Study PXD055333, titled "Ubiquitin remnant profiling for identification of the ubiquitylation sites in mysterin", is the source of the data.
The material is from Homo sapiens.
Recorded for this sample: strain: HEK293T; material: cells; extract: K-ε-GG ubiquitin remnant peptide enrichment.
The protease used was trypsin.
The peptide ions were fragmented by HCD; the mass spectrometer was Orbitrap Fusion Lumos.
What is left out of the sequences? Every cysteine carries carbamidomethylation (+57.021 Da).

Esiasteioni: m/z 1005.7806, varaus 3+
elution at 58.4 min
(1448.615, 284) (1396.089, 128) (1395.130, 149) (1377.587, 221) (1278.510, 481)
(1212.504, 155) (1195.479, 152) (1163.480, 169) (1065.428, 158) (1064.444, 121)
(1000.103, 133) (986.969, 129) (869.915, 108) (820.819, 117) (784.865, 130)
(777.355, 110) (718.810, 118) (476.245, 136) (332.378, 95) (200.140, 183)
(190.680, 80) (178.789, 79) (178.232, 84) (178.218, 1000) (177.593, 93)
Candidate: QVDGDNSHVEMK[GG]LAVDEEENADNNTK
Certainty: tentative, 60%
Precursor neutral mass: 3014.320 Da
Ion assignments: 1278.510 = y11, 1448.615 = y13, 1377.587 = y12, 200.140 = a2, 1163.480 = y10, 1212.504 = b11, 1195.479 = b11-NH3, 476.245 = y4, 1000.103 = parent-NH3+++, 1064.444 = b10-NH3, 718.810 = b12-H2O++